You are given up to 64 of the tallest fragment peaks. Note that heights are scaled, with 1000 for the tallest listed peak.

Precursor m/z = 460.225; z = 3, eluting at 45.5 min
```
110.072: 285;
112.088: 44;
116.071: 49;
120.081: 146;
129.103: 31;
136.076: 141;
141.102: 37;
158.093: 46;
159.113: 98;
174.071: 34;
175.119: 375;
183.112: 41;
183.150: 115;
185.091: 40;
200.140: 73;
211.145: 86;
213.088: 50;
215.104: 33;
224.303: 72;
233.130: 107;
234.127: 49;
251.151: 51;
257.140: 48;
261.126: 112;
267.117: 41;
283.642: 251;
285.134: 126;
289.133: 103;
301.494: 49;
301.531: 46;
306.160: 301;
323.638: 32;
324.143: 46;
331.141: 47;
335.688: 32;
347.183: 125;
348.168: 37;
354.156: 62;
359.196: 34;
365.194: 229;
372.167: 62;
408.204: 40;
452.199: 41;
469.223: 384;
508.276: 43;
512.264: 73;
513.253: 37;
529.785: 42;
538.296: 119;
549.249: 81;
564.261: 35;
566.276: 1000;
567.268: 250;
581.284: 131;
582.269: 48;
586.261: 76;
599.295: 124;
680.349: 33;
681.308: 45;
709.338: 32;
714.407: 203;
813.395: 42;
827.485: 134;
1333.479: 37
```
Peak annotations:
175.119,y(1) +R
306.160,y(2) +M
469.223,y(3) +Y
566.276,y(4) +P
283.642,y(4)++
681.308,y(5) +D
365.194,b(3) +NLH
512.264,b(4) +F
599.295,b(5) +S
813.395,b(7) +VD
158.093,y(1)-NH3
289.133,y(2)-NH3
452.199,y(3)-NH3
549.249,y(4)-NH3
567.268,y(9)-H2O++
347.183,b(3)-H2O
348.168,b(3)-NH3
581.284,b(5)-H2O
582.269,b(5)-NH3
680.349,b(6)-H2O
200.140,a(2)
185.091,int(DP-CO)
213.088,int(DP)
215.104,int(VD)
233.130,int(PY-CO)
251.151,int(LH)
257.140,int(HF-CO)
261.126,int(PY)
285.134,int(HF)
354.156,int(HFS-H2O)
372.167,int(HFS)
110.072,imm(H)
112.088,imm(R-NH3)
120.081,imm(F)
136.076,imm(Y)
Peptide call: NLHFSVDPYMR
Probability: 0.99
Mods: none
Backbone bonds with an ion: 8 of 10
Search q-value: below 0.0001

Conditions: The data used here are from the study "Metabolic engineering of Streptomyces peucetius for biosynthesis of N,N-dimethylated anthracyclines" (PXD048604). The origin of the sample is Streptomyces peucetius subsp. caesius. The enzyme used for digestion was trypsin. Fragmentation: HCD; instrument: Q Exactive HF.